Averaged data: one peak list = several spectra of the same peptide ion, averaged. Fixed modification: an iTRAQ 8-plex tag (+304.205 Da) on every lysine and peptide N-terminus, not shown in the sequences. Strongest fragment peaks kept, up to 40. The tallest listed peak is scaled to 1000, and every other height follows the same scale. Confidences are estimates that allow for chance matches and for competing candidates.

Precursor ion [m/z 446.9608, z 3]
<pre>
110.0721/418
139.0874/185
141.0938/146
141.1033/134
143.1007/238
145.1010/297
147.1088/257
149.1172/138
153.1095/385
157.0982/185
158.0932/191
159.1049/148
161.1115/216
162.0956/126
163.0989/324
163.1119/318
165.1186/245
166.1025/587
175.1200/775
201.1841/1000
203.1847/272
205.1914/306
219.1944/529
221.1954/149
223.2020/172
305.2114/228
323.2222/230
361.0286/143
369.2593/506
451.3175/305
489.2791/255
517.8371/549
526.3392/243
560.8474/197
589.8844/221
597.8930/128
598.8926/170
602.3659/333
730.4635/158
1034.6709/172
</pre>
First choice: KLSGGIR
Assignment confidence: almost certain, 99%
Modifications: only the fixed ones; Molecular formula: C45[13C]14H107N17[15N]2O15; Backbone bonds with an ion: 4 of 6; Source protein: ATP synthase subunit alpha (atpA, P0ABB0)
Ion assignments:
  175.1200 y(1)
  489.2791 y(5)
  602.3659 y(6)
  369.2593 b(1)^2
  526.3392 b(5)^2
  158.0932 y(1)-17
  1034.6709 b(5)-17
  517.8371 b(5)-17^2
  305.2114 cleaved tag

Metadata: Biological source: Escherichia coli. Fragmentation type: HCD.